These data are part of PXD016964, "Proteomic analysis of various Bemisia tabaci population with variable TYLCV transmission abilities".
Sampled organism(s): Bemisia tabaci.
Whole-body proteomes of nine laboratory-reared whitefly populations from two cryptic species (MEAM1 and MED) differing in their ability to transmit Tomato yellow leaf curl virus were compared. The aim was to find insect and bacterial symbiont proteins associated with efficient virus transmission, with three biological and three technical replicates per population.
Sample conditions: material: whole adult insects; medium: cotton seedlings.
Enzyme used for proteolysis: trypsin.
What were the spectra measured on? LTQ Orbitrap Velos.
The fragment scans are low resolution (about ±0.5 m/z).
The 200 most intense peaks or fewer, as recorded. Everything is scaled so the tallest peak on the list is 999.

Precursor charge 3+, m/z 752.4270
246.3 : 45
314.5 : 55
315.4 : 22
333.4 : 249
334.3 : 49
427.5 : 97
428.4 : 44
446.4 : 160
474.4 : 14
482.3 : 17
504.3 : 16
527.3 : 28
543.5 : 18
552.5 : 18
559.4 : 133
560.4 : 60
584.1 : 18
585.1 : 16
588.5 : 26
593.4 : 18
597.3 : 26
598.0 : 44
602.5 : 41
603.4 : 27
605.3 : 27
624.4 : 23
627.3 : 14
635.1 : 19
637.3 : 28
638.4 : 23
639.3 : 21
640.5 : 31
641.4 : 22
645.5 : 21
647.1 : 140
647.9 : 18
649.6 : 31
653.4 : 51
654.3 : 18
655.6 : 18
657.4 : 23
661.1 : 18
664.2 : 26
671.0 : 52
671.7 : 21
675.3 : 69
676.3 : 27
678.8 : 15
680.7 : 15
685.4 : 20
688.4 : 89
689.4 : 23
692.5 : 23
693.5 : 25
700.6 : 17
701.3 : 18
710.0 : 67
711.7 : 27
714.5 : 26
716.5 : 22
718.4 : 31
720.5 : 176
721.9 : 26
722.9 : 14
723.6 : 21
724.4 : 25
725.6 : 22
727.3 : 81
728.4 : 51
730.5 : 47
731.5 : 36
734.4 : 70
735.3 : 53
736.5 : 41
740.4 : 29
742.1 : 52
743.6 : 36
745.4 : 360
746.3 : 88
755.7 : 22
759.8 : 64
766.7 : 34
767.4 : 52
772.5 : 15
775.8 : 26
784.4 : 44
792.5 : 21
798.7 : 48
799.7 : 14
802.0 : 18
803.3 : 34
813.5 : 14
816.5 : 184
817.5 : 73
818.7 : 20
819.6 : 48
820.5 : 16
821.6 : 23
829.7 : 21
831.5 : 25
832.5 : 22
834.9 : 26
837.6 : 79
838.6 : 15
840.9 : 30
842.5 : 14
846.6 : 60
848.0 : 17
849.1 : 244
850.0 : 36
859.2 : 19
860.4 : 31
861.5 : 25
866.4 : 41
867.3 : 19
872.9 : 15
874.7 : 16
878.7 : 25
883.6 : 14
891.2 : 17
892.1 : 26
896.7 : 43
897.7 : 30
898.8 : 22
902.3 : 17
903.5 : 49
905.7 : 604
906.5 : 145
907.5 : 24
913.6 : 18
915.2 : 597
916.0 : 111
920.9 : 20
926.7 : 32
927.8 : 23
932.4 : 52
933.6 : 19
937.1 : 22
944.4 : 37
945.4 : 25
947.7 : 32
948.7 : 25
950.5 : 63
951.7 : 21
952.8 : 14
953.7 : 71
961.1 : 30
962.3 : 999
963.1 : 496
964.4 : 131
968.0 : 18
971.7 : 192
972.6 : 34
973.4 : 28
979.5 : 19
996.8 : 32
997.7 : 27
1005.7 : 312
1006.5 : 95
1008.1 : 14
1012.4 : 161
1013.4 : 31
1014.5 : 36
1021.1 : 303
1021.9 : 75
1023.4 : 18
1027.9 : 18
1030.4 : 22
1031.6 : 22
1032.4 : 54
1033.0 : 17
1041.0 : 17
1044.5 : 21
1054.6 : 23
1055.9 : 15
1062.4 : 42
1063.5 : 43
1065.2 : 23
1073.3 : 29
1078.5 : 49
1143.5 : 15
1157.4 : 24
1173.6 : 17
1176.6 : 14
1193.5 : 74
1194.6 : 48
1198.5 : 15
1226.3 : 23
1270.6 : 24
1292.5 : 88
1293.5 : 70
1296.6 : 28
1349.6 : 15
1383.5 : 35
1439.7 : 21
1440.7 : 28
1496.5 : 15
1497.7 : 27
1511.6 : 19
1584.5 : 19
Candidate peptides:
#1 TIVLPELALNEVFAGELLSAR (prob. 0.99)
PTMs: none; Precursor mass error: +0.8 ppm; Bonds covered: 12 of 20; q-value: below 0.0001; Protein match: NAD(+) kinase (BEMITA_LOCUS13144, A0A9P0CE13); Taxon: Bemisia tabaci
Fragment ions:
b18^2+ 962.3
b17^2+ 905.7
y17^2+ 915.2
y7 745.4
b19^2+ 1005.7
y19^2+ 1021.1
y3 333.4
b16^2+ 849.1
y18^2+ 971.7
y8 816.5
b13^2+ 720.5
y19-H2O^2+ 1012.4
y4 446.4
y17-NH3^2+ or y17-H2O^2+ 906.5
b12^2+ 647.1
y5 559.4
b4 427.5
y6 688.4
y7 iso1 746.3
y7-H2O 727.3
b8 837.6
y8 iso1 817.5
y5 iso1 560.4
y2 246.3
y6 iso1 689.4
b8 iso1 838.6